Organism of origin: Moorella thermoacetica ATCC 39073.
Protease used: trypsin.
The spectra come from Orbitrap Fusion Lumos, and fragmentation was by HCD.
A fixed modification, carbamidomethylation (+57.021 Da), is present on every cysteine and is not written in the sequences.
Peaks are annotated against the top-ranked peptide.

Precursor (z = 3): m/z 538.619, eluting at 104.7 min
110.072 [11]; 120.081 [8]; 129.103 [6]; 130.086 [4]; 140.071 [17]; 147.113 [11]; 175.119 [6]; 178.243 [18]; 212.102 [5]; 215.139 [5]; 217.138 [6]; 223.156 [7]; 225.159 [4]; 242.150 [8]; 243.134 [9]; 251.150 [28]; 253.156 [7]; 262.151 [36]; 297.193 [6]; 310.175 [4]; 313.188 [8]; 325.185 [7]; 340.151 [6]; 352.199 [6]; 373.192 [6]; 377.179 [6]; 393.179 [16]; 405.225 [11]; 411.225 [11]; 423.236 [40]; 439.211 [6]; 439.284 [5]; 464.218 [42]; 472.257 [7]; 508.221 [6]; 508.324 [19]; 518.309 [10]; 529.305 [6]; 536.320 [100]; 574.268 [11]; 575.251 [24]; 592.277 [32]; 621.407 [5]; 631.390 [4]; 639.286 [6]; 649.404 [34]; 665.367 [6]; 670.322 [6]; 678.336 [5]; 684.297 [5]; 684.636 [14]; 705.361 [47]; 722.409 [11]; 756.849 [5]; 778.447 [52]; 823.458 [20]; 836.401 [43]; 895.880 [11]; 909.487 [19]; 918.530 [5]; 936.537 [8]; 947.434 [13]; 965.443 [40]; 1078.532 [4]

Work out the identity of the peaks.
110.072 imm. H, 129.103 y_1-H2O, 130.086 y_1-NH3, 147.113 y_1, 215.139 internal LT, 223.156 a_2, 242.150 internal LQ, 243.134 internal IE, 251.150 b_2, 313.188 internal LQA, 352.199 b_3, 373.192 internal MLQ, 393.179 y_3, 405.225 b_4-H2O, 423.236 b_4, 464.218 y_4, 508.324 a_5, 518.309 b_5-H2O, 536.320 b_5, 574.268 y_5-H2O, 575.251 y_5-NH3, 592.277 y_5, 621.407 a_6, 631.390 b_6-H2O, 649.404 b_6, 705.361 y_6, 778.447 b_7, 836.401 y_7, 909.487 b_8, 947.434 y_8-H2O, 965.443 y_8, 1078.532 y_9

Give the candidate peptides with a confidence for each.
HLTAIIEMLQAMDK (confident)

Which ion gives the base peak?
m/z 536.320 is assigned as b_5, that is, the first 5 residues (HLTAI), charge 1+.

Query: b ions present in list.
b2, b3, b4, b5, b6, b7 and b8.

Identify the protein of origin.
FAD dependent oxidoreductase (Moth_2310, Q2RG42), residues 381 to 394; number of other genes with the same peptide: 3.